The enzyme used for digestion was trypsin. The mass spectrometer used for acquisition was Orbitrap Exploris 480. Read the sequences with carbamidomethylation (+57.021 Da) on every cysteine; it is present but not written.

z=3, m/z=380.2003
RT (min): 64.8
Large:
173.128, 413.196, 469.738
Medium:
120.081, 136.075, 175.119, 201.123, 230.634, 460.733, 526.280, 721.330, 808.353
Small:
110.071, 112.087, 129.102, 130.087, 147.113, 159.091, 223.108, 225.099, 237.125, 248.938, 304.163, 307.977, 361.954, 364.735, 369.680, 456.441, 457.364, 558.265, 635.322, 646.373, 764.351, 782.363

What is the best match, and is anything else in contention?
SLLSYDRER (very strong, 99%)

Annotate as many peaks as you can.
  175.12 y1+ +R
  304.16 y2+ +E
  230.63 y3++ +R
  369.68 y5++ +YD
  413.20 y6++ +S
  469.74 y7++ +L
  526.28 y8++ +L
  201.12 b2+ +SL
  558.27 y4-NH3+
  721.33 y5-NH3+
  808.35 y6-NH3+
  460.73 y7-H2O++
  173.13 a2+
  112.09 imm R-NH3
  136.08 imm Y

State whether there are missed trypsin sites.
1 (after R7).

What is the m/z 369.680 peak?
m/z 369.680, ion y5++, the last 5 residues (YDRER), charge 2+.